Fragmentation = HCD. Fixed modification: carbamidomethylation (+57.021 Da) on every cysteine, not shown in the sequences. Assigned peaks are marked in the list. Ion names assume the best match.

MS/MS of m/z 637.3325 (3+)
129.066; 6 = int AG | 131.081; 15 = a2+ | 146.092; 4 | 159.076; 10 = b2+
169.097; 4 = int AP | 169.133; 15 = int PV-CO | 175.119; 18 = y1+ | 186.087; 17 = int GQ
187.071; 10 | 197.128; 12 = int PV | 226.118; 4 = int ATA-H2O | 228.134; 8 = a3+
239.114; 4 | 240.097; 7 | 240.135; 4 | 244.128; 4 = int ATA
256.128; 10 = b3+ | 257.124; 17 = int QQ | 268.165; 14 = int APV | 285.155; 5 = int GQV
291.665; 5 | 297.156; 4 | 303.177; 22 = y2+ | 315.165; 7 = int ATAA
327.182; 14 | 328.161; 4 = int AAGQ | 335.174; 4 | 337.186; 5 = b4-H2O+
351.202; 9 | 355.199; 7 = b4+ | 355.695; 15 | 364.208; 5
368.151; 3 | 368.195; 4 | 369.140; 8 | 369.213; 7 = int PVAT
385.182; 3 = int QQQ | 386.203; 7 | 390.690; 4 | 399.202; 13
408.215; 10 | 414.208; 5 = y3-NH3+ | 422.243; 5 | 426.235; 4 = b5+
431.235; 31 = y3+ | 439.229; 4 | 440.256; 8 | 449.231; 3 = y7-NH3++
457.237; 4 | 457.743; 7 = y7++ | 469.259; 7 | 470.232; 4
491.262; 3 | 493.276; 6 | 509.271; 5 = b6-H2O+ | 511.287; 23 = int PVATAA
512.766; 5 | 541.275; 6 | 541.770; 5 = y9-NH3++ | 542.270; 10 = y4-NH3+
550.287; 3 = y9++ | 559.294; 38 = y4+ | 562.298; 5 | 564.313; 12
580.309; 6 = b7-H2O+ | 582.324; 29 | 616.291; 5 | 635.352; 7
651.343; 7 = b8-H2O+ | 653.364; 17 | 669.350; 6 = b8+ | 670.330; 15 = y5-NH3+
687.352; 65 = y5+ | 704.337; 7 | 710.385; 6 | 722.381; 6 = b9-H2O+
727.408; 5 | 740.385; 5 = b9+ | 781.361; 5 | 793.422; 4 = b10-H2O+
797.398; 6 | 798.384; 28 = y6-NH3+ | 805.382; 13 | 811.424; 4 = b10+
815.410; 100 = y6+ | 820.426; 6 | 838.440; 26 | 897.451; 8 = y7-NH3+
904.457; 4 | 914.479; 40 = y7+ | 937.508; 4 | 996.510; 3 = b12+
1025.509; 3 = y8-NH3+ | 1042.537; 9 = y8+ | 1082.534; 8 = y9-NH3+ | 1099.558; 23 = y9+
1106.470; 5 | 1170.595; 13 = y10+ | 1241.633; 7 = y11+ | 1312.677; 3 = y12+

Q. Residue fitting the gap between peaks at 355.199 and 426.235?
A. It works out to 71.036, which fits alanine (A) (residue mass 71.037).

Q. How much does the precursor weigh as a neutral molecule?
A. In daltons, 1908.976, from (m/z − 1.00728) × 3.

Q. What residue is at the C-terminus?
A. Arginine, symbol R.

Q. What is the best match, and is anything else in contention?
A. SAPVATAAAAGQVQQQQQR, probability 99%

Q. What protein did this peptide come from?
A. Protein phosphatase 1 regulatory subunit 14C (PPP1R14C, Q8TAE6), residues 47 to 65.